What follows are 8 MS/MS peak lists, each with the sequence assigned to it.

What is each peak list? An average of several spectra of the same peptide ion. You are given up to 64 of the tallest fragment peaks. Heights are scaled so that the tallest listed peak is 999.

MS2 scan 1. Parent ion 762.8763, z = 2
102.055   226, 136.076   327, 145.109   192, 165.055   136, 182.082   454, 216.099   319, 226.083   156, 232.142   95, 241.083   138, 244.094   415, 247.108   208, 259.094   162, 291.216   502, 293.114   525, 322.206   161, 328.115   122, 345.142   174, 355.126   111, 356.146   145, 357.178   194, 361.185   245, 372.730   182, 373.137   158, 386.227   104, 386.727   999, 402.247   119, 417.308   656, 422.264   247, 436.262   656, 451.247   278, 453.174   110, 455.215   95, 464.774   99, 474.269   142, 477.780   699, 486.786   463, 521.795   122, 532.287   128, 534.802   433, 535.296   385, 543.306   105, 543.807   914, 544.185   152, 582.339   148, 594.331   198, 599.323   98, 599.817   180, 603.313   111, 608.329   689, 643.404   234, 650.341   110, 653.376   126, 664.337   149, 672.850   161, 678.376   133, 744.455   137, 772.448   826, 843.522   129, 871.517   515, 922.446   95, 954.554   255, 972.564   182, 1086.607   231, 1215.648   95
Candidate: [iTRAQ4plex]-SEIEEDNIC[Carbamidomethyl]K[iTRAQ4plex]
Conf.: 0.90
Order not shown by the fragments: E5-D6, N7-I8
Fragment ions:
102.055  Imm-E
145.109  tag ion
232.142  b1
291.216  y1
361.185  b2
451.247  y2
474.269  b3
603.313  b4
678.376  y4
922.446  y6

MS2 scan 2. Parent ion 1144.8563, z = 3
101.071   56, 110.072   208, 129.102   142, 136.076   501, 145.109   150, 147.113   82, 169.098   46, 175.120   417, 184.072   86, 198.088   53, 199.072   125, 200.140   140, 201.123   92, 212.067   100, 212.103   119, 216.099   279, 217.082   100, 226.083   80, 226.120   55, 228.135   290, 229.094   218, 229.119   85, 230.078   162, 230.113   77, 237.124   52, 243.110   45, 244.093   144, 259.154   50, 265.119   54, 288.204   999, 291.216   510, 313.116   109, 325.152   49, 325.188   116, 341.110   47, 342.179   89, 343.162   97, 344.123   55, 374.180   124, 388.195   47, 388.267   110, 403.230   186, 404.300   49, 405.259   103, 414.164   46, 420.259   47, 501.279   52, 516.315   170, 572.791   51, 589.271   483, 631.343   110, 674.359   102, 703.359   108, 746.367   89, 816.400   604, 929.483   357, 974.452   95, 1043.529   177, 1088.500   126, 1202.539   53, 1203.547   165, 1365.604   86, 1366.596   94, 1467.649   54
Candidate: [iTRAQ4plex]-NDTNININTNINTDTYTYNNNDDDIDIR
Conf.: 0.99
Order not shown by the fragments: T3-N4, I5-N6, T9-Y16, Y18-D22
Fragment ions:
136.076  Imm-Y
145.109  tag ion
175.120  y1
198.088  internal-TN-18
199.072  internal-DT-18
200.140  internal-NI-28
201.123  internal-DI-28
216.099  internal-TN
217.082  internal-DT
228.135  internal-NI
229.094  internal-NN
229.119  internal-DI
230.078  internal-ND
237.124  internal-TY-28
259.154  b1
265.119  internal-TY
288.204  y2
342.179  internal-NIN
344.123  internal-NND
374.180  b2
403.230  y3
516.315  y4
589.271  b4
631.343  y5
746.367  y6
816.400  b6
929.483  b7
1043.529  b8
1366.596  y11
1467.649  y12

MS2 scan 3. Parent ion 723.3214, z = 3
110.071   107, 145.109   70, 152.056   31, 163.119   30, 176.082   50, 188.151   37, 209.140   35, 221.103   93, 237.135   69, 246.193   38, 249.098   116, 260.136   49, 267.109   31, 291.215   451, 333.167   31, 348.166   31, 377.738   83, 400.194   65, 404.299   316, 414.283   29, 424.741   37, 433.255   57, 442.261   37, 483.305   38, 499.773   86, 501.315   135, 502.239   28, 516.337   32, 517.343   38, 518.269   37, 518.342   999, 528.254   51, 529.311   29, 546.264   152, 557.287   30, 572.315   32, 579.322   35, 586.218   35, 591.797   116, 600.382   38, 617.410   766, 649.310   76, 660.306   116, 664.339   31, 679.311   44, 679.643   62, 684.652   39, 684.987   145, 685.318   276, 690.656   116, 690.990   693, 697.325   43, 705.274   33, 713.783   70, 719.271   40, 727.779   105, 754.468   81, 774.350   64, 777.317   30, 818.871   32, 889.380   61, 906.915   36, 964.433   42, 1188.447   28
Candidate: [iTRAQ4plex]-NGTQNNDS[Phospho]DDEHVNLK[iTRAQ4plex]
Conf.: 0.99
Order not shown by the fragments: N1-S8
Fragment ions:
110.071  Imm-H
145.109  tag ion
209.140  internal-HV-28
237.135  internal-HV
249.098  internal-EH-18
267.109  internal-EH
291.215  y1
377.738  y5^2
400.194  b3-17
404.299  y2
433.255  y6-18^2
442.261  y6^2
499.773  y7^2
501.315  y3-17
518.342  y3
528.254  b4-17
557.287  y8^2
591.797  y9-98^2
600.382  y4-17
617.410  y4
649.310  y10-98^2
690.656  precursor-98^3
754.468  y5

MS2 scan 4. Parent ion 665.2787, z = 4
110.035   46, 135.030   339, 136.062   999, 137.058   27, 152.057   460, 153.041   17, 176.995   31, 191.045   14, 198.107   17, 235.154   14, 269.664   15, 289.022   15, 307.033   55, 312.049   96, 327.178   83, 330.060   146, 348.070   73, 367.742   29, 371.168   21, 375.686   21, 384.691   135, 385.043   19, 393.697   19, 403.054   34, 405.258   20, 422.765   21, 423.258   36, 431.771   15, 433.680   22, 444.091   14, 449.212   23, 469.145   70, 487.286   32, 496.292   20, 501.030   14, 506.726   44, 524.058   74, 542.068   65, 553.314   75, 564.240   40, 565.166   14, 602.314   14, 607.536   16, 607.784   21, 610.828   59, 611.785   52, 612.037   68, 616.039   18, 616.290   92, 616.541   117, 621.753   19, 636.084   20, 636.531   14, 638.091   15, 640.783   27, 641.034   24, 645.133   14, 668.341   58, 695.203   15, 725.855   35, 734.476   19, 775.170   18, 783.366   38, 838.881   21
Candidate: [iTRAQ4plex]-RVS[Phospho]S[Phospho]DDEDDDDNEQGK[iTRAQ4plex]NK[iTRAQ4plex]
Conf.: 0.90
Order not shown by the fragments: R1-E7, G15-K16, N17-K18
Fragment ions:
235.154  b3-98^2
367.742  y4^2
405.258  y2
423.258  y5-17^2
431.771  y5^2
433.680  b6-98^2
487.286  y6-18^2
496.292  y6^2
553.314  y7^2
602.314  y8-17^2
610.828  y8^2
640.783  precursor-98^4
641.034  precursor-98^4 iso1
668.341  y9^2
725.855  y10^2
734.476  y4
783.366  y11^2
838.881  y12-18^2

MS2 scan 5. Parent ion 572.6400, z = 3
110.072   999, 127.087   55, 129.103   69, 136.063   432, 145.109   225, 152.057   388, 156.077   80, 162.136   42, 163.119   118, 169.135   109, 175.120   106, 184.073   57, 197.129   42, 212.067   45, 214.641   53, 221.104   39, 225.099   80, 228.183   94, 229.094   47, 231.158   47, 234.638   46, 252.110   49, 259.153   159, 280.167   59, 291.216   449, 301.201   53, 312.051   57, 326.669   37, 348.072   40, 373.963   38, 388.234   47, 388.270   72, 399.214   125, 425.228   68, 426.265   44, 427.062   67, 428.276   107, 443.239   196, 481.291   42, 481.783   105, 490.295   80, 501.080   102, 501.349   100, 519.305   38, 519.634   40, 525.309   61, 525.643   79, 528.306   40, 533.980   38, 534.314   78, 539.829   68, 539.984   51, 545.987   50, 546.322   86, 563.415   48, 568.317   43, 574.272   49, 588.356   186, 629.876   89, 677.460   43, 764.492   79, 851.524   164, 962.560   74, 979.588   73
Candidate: [iTRAQ4plex]-NTT[Phospho]PVQSSNK[iTRAQ4plex]K[iTRAQ4plex]
Conf.: 0.95
Could also be: [iTRAQ4plex]-NT[Phospho]TPVQSSNK[iTRAQ4plex]K[iTRAQ4plex] (confidence 0.05)
Order not shown by the fragments: T2-T3
Fragment ions for the first candidate:
145.109  tag ion
231.158  a1
259.153  b1
291.216  y1
426.265  y5^2
443.239  b3-98
481.291  y6-18^2
481.783  y6-17^2
490.295  y6^2
539.829  y7^2
539.984  precursor-98^3
563.415  y2
588.356  y8^2
629.876  y9-98^2
677.460  y3
764.492  y4
851.524  y5
962.560  y6-17
979.588  y6

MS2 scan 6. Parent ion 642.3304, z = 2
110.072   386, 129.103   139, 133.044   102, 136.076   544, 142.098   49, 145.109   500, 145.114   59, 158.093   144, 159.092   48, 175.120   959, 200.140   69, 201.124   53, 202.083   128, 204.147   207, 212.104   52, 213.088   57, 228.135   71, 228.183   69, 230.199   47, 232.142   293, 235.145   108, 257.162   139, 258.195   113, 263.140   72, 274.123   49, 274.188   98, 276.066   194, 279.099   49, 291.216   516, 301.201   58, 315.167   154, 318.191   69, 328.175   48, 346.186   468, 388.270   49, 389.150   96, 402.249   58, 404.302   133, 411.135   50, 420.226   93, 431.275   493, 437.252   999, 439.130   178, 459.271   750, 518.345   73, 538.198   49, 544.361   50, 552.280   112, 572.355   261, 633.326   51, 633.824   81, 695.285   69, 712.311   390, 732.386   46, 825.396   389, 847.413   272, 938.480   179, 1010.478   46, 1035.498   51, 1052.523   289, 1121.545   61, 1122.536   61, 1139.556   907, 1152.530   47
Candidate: [iTRAQ4plex]-SNLIC[Carbamidomethyl]DYVR
Conf.: 0.99
Taxon: Plasmodium falciparum | Order not shown by the fragments: none
Fragment ions:
133.044  Imm-C(cam)
136.076  Imm-Y
145.109  tag ion
158.093  y1-17
175.120  y1
200.140  internal-NL-28
204.147  a1
228.135  internal-NL
232.142  b1
235.145  internal-YV-28
257.162  y2-17
263.140  internal-YV
274.123  internal-IC[Carbamidomethyl]
274.188  y2
276.066  internal-C[Carbamidomethyl]D
279.099  internal-DY
318.191  a2
328.175  b2-18
346.186  b2
389.150  internal-IC[Carbamidomethyl]D
420.226  y3-17
431.275  a3
437.252  y3
439.130  internal-C[Carbamidomethyl]DY
459.271  b3
538.198  internal-C[Carbamidomethyl]DYV
544.361  a4
552.280  y4
572.355  b4
633.326  precursor-18^2
633.824  precursor-17^2
695.285  y5-17
712.311  y5
732.386  b5
825.396  y6
847.413  b6
938.480  y7
1010.478  b7
1035.498  y8-17
1052.523  y8

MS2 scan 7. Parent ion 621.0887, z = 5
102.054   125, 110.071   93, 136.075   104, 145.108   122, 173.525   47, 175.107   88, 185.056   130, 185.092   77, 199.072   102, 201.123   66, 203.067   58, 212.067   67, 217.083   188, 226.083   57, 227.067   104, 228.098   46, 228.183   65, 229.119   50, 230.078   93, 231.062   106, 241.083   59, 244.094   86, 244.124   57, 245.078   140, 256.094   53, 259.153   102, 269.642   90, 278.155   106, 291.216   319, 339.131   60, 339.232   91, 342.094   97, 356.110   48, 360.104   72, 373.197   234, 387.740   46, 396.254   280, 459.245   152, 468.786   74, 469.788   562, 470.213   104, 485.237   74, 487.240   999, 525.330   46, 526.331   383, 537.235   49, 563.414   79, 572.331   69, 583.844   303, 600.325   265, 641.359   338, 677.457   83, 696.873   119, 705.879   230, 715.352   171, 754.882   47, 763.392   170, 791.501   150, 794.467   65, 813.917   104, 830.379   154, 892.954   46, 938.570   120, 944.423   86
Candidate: [iTRAQ4plex]-NNNIDDNEEDGTTDEDDLFNNK[iTRAQ4plex]K[iTRAQ4plex]
Conf.: 0.99
Order not shown by the fragments: E8-D10, G11-T12
Fragment ions:
102.054  Imm-E
145.108  tag ion
199.072  internal-TD-18
201.123  internal-ID-28
203.067  internal-DD-28
217.083  internal-TD
226.083  internal-NE-18
227.067  internal-ED-18
229.119  internal-ID
230.078  internal-DN
231.062  internal-DD
244.094  internal-NE
245.078  internal-ED
259.153  b1
291.216  y1
339.232  y3^2
342.094  internal-DED-18
360.104  internal-DED
373.197  b2
387.740  y4-17^2
396.254  y4^2
459.245  a3
469.788  y5^2
470.213  b3-17
487.240  b3
526.331  y6^2
563.414  y2
572.331  a4
583.844  y7^2
600.325  b4
641.359  y8^2
677.457  y3
696.873  y9-18^2
705.879  y9^2
715.352  b5
754.882  y10-17^2
763.392  y10^2
791.501  y4
813.917  y11^2
830.379  b6
892.954  y13^2
938.570  y5
944.423  b7

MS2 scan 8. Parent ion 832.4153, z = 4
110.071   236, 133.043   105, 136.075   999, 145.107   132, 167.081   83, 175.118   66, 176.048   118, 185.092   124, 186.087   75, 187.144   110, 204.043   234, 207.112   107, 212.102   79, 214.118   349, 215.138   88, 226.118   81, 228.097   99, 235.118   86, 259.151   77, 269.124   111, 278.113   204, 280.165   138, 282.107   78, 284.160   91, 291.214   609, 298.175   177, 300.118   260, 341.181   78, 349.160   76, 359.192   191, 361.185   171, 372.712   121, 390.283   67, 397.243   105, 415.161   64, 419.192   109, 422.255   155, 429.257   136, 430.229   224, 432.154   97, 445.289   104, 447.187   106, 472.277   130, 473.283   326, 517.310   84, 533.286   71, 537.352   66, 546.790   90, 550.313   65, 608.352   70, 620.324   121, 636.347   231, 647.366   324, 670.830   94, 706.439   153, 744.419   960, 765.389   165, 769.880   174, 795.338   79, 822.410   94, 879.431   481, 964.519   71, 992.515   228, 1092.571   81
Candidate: [iTRAQ4plex]-NTLYEGGIYNATLSFPSDFPNHPPQMK[iTRAQ4plex]
Conf.: 0.99
Order not shown by the fragments: T2-L3, Y9-F15, P16-D18, P20-H22
Fragment ions:
110.071  Imm-H
136.075  Imm-Y
145.107  tag ion
167.081  internal-PS-18
185.092  internal-PS
186.087  internal-NA
187.144  internal-TL-28
212.102  internal-PN
215.138  internal-TL
226.118  internal-PQ
235.118  internal-HP
259.151  b1
278.113  internal-YN
282.107  internal-PSD-18
291.214  y1
300.118  internal-PSD
349.160  internal-PNH
372.712  y5^2
419.192  internal-SFPS
422.255  y2
445.289  a3
447.187  internal-FPSD
473.283  b3
533.286  y3-17
546.790  y8^2
550.313  y3
608.352  a4
620.324  y9^2
636.347  b4
647.366  y4
744.419  y5
765.389  b5
769.880  y12^2
822.410  b6
879.431  b7
964.519  a8
992.515  b8
1092.571  y8

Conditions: Sample from Plasmodium falciparum. Ion dissociation was performed by HCD.